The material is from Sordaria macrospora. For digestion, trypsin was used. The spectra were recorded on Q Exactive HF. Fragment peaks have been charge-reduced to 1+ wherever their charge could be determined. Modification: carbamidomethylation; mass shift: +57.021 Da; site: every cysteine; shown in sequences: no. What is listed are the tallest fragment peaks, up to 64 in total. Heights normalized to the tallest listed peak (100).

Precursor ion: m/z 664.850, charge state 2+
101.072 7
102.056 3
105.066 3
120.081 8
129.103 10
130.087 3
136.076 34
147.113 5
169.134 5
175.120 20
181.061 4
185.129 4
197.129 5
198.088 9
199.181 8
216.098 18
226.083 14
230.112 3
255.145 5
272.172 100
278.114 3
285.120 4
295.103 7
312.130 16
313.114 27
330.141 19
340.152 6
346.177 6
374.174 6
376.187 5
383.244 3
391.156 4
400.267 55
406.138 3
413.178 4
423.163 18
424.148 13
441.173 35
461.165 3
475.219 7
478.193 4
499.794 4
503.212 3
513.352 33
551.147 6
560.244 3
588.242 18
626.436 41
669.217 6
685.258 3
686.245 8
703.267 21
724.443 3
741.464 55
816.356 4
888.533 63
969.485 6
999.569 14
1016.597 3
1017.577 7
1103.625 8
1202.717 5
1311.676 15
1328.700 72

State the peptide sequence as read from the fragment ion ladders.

The precursor ion (m/z 664.850, charge 2+) has a neutral mass of 1327.685 Da.

y fragments, read from the C-terminus, starting with one water and one proton (19.018):
y1 175.120: +156.102 = R
y2 272.172: +97.052 = P
y3 400.267: +128.095 = K
y4 513.352: +113.085 = L/I
y5 626.436: +113.084 = L/I
y6 741.464: +115.028 = D
y7 888.533: +147.069 = F
y8 1016.597: +128.064 = Q
y9 1103.625: +87.028 = S
From the end of the y ladder to the whole peptide (MH+): 225.07 = a gap that this step does not resolve

Series: b; read from: N-terminus; start: a proton (1.007):
b(n) 226.083: +225.076 = a gap that this step does not resolve
b(n) 313.114: +87.031 = S
b(n) 441.173: +128.059 = Q
b(n) 588.242: +147.069 = F
b(n) 703.267: +115.025 = D
b(n) 816.356: +113.089 = L/I

So far the sequence reads <225.076>SQFDLLKPR, with masses in place of the unread parts. Leu and Ile weigh the same, so both are written L.

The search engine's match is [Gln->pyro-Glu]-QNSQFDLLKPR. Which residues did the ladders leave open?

225.076 = [Gln->pyro-Glu]-QN (calculated 225.075)
Total: 1327.688 Da calculated, 1327.685 Da from the precursor.

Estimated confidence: confident, 99%
Explained peaks: 175.120: y1 | 272.172: y2 | 400.267: y3 | 513.352: y4 | 626.436: y5 | 741.464: y6 | 888.533: y7 | 1016.597: y8 | 1103.625: y9 | 226.083: b2 | 313.114: b3 | 441.173: b4 | 588.242: b5 | 703.267: b6 | 816.356: b7 | 255.145: y2-NH3 | 383.244: y3-NH3 | 724.443: y6-NH3 | 999.569: y8-NH3 | 499.794: y8-H2O(2+) | 295.103: b3-H2O | 423.163: b4-H2O | 424.148: b4-NH3 | 685.258: b6-H2O | 686.245: b6-NH3 | 198.088: a2 | 285.120: a3 | 413.178: a4 | 560.244: a5 | 1328.700: p | 216.098: int SQ | 312.130: int NSQ-H2O | 330.141: int NSQ | 376.187: int FDL | 478.193: int SQFD | 101.072: imm(Q) | 120.081: imm(F)